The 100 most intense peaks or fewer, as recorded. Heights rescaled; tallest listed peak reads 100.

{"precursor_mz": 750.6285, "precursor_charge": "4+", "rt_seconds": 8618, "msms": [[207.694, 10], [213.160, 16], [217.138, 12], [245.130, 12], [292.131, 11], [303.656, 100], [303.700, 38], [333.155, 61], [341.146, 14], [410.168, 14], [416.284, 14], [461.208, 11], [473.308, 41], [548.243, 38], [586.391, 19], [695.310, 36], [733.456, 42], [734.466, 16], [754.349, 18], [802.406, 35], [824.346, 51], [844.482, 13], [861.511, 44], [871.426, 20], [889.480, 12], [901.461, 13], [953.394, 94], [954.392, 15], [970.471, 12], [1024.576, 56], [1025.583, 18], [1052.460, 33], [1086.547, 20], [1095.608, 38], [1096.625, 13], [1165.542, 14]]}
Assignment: NAFFDPQDPKGMQLSEVAYQFLGGLVK (fairly high, 90%)
Modified residues: none | Elemental formula: C138H207N33O40S | Calculated mass: 2998.4899 Da | Precursor error: -1.7 ppm | Backbone bonds with an ion: 9 of 26 | Measured neutral mass: 2998.485 Da | Order not fixed by the main ion series: N1-F3, F4-D5, P6-V17, G24-K27
Ions assigned:
  333.155 b3
  341.146 internal DPQ
  410.168 internal FFD
  416.284 y4
  473.308 y5
  586.391 y6
  733.456 y7
  734.466 y7 M+1
  802.406 y22+++
  844.482 y8-NH3
  861.511 y8
  1024.576 y9
  1025.583 y9 M+1
  1095.608 y10
Probable co-eluting peptide: IMLETDVVGQLVEEFSNRGD (3+), giving b2 245.130, y4 461.208, y5 548.243, y6 695.310, y7 824.346, b8 901.461, y8 953.394, y9 1052.460, b10 1086.547, y10 1165.542

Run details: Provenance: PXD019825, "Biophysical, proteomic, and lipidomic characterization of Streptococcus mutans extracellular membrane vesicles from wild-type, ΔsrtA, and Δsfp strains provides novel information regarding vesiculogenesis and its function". Material from Streptococcus mutans serotype C was analysed. Recorded for this sample: material: cytoplasmic membrane; medium: Terleckyj defined medium; genotype: wild type. The proteins had been digested by trypsin. Tandem mass spectra were obtained on Q Exactive HF.